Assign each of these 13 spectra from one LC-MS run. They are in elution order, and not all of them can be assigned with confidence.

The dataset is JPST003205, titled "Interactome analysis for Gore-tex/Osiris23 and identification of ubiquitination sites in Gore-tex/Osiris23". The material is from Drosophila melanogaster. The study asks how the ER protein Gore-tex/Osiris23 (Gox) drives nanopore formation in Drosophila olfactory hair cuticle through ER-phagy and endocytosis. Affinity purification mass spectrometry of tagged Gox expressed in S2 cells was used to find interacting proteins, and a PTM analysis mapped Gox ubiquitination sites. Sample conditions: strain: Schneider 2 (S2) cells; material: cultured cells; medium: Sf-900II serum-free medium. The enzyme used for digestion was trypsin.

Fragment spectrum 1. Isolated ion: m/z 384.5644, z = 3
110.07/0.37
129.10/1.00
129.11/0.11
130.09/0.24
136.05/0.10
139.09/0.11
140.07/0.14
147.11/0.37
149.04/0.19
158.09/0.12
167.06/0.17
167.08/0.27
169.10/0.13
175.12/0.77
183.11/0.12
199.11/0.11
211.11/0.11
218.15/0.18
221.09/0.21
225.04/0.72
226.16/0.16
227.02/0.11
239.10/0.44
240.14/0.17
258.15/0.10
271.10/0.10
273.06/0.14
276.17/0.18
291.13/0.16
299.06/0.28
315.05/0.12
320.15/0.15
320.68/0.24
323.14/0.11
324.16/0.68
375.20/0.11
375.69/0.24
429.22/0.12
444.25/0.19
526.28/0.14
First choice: KPKPEKPAEK - 0.90
Fragment assignments: 129.10 is y1-H2O; 130.09 is y1-NH3; 147.11 is y1; 226.16 is b2; 258.15 is y2-H2O; 444.25 is y4

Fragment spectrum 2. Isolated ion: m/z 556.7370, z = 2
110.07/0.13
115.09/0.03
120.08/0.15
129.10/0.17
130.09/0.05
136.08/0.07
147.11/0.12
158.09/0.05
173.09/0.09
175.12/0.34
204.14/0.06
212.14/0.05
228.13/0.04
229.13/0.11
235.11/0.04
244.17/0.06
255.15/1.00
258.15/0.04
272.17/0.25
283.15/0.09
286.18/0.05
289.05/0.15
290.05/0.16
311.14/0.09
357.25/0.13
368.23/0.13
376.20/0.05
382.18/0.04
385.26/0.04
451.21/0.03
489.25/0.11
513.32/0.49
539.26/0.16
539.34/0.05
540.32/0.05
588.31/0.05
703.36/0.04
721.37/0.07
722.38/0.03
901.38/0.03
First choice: FDM[Oxidation]DVGNNGK - 0.90
Fragment assignments: 120.08 is Imm-F; 129.10 is y1-H2O; 130.09 is y1-NH3; 147.11 is y1; 204.14 is y2; 235.11 is a2; 489.25 is y5; 588.31 is y6

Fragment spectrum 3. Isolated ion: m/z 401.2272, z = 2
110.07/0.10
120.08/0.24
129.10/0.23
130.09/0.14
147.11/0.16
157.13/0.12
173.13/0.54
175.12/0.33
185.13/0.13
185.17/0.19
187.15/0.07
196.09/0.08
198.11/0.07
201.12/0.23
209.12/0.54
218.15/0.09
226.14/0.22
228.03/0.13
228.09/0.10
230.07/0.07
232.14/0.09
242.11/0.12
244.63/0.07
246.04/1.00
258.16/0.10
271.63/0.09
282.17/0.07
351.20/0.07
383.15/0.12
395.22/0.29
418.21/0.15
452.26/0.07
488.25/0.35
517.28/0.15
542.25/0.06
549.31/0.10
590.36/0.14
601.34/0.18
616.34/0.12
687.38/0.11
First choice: TVLPTDR - 0.80
Fragment assignments: 173.13 is a2; 175.12 is y1; 201.12 is b2; 244.63 is y4 2+; 488.25 is y4; 601.34 is y5

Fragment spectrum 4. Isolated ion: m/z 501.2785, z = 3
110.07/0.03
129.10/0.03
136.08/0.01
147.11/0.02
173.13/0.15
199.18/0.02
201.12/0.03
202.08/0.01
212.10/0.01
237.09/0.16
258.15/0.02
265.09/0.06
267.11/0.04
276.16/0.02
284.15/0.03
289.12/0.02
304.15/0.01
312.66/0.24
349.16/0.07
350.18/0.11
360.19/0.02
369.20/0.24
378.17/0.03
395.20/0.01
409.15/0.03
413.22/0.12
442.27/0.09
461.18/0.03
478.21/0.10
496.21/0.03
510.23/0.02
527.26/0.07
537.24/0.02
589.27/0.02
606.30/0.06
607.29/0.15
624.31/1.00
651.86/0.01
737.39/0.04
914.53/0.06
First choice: SLSSNVGSTVKPPTK - 0.90
Fragment assignments: 129.10 is y1-H2O; 147.11 is y1; 173.13 is a2; 201.12 is b2; 442.27 is y4; 914.53 is y9

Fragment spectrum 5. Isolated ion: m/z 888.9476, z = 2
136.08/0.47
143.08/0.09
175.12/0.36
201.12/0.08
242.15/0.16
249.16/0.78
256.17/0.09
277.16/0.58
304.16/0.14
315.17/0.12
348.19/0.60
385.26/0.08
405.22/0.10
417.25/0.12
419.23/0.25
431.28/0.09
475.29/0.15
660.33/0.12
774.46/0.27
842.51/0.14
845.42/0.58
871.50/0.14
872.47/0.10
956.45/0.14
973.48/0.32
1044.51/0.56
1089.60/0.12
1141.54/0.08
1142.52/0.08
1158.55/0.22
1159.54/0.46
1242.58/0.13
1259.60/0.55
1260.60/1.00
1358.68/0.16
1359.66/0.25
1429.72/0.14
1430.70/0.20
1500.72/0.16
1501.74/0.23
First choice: YIAAVTNAQGQNEIER - 0.99
Fragment assignments: 136.08 is Imm-Y; 143.08 is int. AA; 175.12 is y1; 201.12 is int. VT; 242.15 is int. AAV; 249.16 is a2; 256.17 is int. IAA; 277.16 is b2; 304.16 is y2; 315.17 is int. VTN; 348.19 is b3; 417.25 is y3; 419.23 is b4; 660.33 is y5; 845.42 is y7; 956.45 is y8-NH3; 973.48 is y8; 1044.51 is y9; 1141.54 is y10-NH3; 1158.55 is y10; 1242.58 is y11-NH3; 1259.60 is y11; 1358.68 is y12; 1429.72 is y13

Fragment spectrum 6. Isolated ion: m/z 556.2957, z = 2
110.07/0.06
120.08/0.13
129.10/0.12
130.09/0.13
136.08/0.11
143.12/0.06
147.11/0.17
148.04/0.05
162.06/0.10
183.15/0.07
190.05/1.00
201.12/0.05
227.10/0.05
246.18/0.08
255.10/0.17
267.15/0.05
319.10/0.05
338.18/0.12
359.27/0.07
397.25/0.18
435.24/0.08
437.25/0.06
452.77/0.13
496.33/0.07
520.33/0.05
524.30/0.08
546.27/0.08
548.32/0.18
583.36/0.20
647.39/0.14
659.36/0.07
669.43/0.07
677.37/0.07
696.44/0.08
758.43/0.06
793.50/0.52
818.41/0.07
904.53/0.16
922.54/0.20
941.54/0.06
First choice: [Acetyl]-M[Oxidation]EPISHLVK - 0.99
Fragment assignments: 110.07 is Imm-H; 129.10 is y1-H2O; 130.09 is y1-NH3; 147.11 is y1; 162.06 is a1; 190.05 is b1; 201.12 is int. IS; 227.10 is int. EP; 246.18 is y2; 255.10 is b2-CH4SO; 319.10 is b2; 338.18 is int. ISH; 359.27 is y3; 397.25 is y7 2+; 435.24 is int. PISH; 437.25 is int. SHLV; 452.77 is y8-H2O 2+; 496.33 is y4; 524.30 is p-CH4SO 2+; 548.32 is int. PISHL; 583.36 is y5; 647.39 is int. PISHLV; 696.44 is y6; 793.50 is y7; 904.53 is y8-H2O; 922.54 is y8

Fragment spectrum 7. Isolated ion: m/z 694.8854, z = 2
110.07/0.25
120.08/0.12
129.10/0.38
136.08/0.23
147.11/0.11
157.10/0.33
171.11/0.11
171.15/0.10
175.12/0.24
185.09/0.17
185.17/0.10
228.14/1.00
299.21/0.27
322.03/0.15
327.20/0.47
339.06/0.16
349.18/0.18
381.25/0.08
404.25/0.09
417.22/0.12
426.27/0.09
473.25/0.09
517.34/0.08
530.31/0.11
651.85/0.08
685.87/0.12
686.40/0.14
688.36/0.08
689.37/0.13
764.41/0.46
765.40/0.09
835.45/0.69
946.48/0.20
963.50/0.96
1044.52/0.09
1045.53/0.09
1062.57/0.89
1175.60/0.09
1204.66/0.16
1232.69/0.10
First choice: GVAVVQAAYLQNR - 0.99
Fragment assignments: 129.10 is a2; 136.08 is Imm-Y; 157.10 is b2; 171.11 is int. VA; 175.12 is y1; 228.14 is b3; 299.21 is a4; 327.20 is b4; 417.22 is y3; 426.27 is b5; 530.31 is y4; 764.41 is y6; 835.45 is y7; 946.48 is y8-NH3; 963.50 is y8; 1062.57 is y9; 1232.69 is y11

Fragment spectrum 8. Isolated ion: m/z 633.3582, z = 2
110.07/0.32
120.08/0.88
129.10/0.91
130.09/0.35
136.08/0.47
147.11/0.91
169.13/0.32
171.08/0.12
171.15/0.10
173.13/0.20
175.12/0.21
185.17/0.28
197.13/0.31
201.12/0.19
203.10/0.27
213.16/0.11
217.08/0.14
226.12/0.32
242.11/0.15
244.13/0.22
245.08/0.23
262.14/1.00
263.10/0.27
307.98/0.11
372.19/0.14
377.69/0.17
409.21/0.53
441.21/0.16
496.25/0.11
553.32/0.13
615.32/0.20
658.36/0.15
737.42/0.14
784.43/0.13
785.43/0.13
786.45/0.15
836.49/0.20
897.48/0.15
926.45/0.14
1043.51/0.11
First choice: TSAAVVSYQLVK - 0.90
Fragment assignments: 129.10 is y1-H2O; 130.09 is y1-NH3; 136.08 is Imm-Y; 147.11 is y1; 171.08 is b2-H2O; 242.11 is b3-H2O; 737.42 is y6; 836.49 is y7

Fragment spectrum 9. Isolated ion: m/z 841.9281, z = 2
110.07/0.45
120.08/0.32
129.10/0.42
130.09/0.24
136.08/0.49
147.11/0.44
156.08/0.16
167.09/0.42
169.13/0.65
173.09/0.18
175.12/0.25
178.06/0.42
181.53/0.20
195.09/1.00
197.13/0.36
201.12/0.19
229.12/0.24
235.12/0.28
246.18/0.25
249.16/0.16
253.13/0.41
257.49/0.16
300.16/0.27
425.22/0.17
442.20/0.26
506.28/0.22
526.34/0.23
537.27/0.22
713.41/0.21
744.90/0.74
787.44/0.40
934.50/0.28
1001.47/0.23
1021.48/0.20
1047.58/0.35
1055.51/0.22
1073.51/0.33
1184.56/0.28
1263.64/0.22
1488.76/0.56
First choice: GHPGATDLFGQADAVVK - 0.90
Fragment assignments: 110.07 is Imm-H; 120.08 is Imm-F; 129.10 is y1-H2O; 130.09 is y1-NH3; 147.11 is y1; 167.09 is a2; 173.09 is int. AT; 195.09 is b2; 201.12 is int. DL-CO; 229.12 is int. DL; 235.12 is int. HP; 246.18 is y2; 744.90 is y15 2+; 787.44 is y8; 934.50 is y9; 1047.58 is y10; 1263.64 is y12; 1488.76 is y15

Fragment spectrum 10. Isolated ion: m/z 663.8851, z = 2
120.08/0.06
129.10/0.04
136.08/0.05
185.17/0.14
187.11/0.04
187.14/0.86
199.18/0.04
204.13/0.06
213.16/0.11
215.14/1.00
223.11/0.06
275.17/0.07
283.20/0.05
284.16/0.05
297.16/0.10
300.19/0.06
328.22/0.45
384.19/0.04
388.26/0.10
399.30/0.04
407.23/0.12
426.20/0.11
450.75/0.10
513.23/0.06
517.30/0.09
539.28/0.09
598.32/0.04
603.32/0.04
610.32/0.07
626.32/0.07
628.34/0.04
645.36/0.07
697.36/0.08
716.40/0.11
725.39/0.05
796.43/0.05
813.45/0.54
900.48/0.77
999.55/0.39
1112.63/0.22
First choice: TLLVSPAQELAGK - 0.99
Fragment assignments: 129.10 is y1-H2O; 185.17 is int. LV-CO; 187.11 is y2-NH3; 187.14 is a2; 204.13 is y2; 213.16 is int. LV; 215.14 is b2; 275.17 is y3; 284.16 is int. VSP; 297.16 is int. PAQ; 300.19 is int. LVS; 328.22 is b3; 384.19 is int. SPAQ; 388.26 is y4; 407.23 is y8 2+; 426.20 is int. PAQE; 450.75 is y9 2+; 517.30 is y5; 539.28 is int. PAQEL; 610.32 is int. PAQELA; 628.34 is y6-NH3; 645.36 is y6; 716.40 is y7; 796.43 is y8-NH3; 813.45 is y8; 900.48 is y9; 999.55 is y10; 1112.63 is y11

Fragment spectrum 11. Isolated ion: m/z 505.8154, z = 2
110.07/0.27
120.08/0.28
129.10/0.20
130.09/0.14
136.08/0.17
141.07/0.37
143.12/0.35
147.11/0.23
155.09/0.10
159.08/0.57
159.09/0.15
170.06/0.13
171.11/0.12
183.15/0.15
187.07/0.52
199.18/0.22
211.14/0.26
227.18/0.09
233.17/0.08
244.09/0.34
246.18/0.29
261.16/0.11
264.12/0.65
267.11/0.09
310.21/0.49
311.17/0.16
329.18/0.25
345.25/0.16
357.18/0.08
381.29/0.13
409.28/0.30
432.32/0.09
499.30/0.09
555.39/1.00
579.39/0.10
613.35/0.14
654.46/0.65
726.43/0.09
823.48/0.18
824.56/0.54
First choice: GEGIVPLVVK - 0.99
Fragment assignments: 129.10 is y1-H2O; 130.09 is y1-NH3; 143.12 is int. GI-CO; 147.11 is y1; 159.08 is a2; 171.11 is int. GI; 183.15 is int. PL-CO; 187.07 is b2; 211.14 is int. PL; 244.09 is b3; 246.18 is y2; 310.21 is int. IVP; 329.18 is a4; 345.25 is y3; 357.18 is b4; 409.28 is int. VPLV; 555.39 is y5; 654.46 is y6; 824.56 is y8

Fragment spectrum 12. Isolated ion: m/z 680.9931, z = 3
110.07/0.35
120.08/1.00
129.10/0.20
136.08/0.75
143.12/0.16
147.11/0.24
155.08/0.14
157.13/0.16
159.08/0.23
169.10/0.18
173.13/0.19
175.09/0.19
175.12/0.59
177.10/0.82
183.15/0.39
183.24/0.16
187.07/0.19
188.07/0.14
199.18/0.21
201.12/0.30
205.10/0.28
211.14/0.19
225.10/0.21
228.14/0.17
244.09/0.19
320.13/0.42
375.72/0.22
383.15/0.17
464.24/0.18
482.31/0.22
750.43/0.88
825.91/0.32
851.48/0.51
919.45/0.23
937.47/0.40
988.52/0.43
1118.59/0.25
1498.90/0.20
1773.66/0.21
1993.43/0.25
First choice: GFDALEYQEHADYTIIR - 0.90
Fragment assignments: 110.07 is Imm-H; 120.08 is Imm-F; 136.08 is Imm-Y; 159.08 is int. DA-CO; 175.12 is y1; 177.10 is a2; 187.07 is int. DA; 205.10 is b2; 320.13 is b3; 825.91 is y13 2+; 851.48 is y7; 988.52 is y8

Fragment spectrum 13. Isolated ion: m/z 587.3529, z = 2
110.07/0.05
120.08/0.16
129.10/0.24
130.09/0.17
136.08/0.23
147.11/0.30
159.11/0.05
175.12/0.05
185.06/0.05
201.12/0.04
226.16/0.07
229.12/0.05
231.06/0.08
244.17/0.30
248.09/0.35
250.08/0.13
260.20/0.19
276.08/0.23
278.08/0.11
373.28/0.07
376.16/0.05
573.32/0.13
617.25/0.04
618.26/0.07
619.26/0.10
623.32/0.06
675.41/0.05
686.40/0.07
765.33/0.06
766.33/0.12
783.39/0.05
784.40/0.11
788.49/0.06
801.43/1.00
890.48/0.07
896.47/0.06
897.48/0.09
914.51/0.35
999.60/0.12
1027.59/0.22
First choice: RFPTAIDILK - 0.99
Fragment assignments: 120.08 is Imm-F; 129.10 is y1-H2O; 130.09 is y1-NH3; 147.11 is y1; 201.12 is int. ID-CO; 229.12 is int. ID; 260.20 is y2; 373.28 is y3; 573.32 is b5; 686.40 is b6; 784.40 is b7-NH3; 801.43 is b7; 914.51 is b8; 999.60 is y9-H2O